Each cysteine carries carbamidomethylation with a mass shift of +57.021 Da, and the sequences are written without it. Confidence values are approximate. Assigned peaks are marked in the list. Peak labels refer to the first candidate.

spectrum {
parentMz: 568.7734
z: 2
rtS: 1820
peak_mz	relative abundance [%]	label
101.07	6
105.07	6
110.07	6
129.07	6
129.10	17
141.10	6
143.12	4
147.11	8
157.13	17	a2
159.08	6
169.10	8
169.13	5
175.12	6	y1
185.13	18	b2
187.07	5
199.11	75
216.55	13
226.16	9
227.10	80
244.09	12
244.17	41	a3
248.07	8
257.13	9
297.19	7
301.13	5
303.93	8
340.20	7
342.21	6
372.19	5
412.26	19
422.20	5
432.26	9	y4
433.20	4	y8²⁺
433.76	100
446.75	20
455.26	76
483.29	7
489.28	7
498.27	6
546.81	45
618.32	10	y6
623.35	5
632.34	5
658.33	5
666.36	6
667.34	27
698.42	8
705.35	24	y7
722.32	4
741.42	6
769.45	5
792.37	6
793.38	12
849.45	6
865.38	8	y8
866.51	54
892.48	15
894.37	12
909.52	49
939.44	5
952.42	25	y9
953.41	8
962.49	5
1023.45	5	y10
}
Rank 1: LASCSADGTVR
How sure: confident, 99%
Not ruled out: n/a
Modifications: only the fixed ones
Molecular formula: C44H77N15O18S
Calculated mass: 1135.5292 Da
Error: +2.7 ppm
Share of listed intensity explained: 16%
Cleavages seen: 7 of 10
From protein: Striatin-4 (Strn4, P58404)
Residues the ladder does not order: A6-D7, G8-V10

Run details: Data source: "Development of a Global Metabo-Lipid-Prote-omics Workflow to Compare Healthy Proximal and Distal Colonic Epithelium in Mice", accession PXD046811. Sample organism: Mus musculus. Proximal and distal colonic epithelium of healthy wild-type mice were compared using a combined metabolomics, lipidomics and proteomics workflow. Each colon region was sampled from four mice in three biopsies each. The proteomics data are label-free. Conditions of this sample: genotype: wild type; health: healthy. For digestion, trypsin was used. Mass spectrometer: Q Exactive HF-X. Fragmentation method: HCD.